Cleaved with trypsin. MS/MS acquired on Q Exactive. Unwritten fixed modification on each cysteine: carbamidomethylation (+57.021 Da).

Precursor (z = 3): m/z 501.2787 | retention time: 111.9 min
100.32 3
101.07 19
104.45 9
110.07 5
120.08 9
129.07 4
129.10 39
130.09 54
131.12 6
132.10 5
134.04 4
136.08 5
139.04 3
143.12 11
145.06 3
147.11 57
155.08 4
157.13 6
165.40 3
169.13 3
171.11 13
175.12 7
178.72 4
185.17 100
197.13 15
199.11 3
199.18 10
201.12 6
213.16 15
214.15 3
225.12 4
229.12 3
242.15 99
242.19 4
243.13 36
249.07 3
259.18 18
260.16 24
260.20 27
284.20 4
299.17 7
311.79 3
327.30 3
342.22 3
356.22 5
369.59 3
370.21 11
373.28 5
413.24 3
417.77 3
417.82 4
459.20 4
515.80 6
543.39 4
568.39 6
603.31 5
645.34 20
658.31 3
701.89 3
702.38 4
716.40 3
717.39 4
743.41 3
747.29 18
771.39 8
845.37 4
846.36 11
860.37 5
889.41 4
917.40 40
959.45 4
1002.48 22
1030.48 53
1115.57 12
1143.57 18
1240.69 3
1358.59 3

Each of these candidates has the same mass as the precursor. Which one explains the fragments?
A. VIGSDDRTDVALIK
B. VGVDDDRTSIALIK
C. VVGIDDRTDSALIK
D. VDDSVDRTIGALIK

A

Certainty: confident, 99%
Fragment assignments: 147.11 y1; 260.20 y2; 373.28 y3; 543.39 y5; 515.80 y9^2; 645.34 y12^2; 701.89 y13^2; 213.16 b2; 959.45 b9; 129.10 y1-18; 130.09 y1-17; 185.17 a2; 242.19 a3; 284.20 internal-VAL